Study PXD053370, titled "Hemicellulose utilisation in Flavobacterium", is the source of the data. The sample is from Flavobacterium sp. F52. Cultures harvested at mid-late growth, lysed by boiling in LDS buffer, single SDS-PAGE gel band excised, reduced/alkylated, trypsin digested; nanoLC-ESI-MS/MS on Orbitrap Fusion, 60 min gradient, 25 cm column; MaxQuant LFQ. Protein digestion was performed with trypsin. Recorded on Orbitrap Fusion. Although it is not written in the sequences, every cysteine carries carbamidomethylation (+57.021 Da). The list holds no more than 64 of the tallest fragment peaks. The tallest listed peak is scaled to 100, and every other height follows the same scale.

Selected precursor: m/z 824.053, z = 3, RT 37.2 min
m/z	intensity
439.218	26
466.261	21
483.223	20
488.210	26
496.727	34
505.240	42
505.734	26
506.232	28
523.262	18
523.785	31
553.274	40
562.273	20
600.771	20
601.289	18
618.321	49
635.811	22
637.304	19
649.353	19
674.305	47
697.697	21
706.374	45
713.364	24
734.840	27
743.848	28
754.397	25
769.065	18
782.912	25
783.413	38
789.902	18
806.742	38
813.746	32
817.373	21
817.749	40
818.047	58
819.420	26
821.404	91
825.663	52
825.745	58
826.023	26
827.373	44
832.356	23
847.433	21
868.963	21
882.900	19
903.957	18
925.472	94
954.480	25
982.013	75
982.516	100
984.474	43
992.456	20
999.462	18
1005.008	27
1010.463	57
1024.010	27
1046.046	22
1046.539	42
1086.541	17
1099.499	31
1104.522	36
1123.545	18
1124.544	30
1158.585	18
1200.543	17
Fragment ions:
439.218 y(3)
496.727 b(9)-H2O^2+
505.240 b(4)-NH3
505.734 b(9)^2+
506.232 b(9)^2+ M+1
553.274 b(10)-H2O^2+
562.273 b(10)^2+
600.771 y(10)^2+
635.811 b(11)^2+
637.304 b(5)
649.353 y(5)
674.305 y(11)^2+
706.374 y(6)
734.840 b(13)-H2O^2+
743.848 b(13)^2+
818.047 precursor-H2O^3+
821.404 y(7)
882.900 b(15)^2+
984.474 y(8)
992.456 b(9)-H2O
1010.463 b(9)
1099.499 y(9)
1123.545 b(10)
1200.543 y(10)
Sequence: KYVMDSQGTIFTDYDGPIEYK
Chance of being right: 99%
Chemical formula: C112H164N24O37S | Backbone bonds with an ion: 10 of 20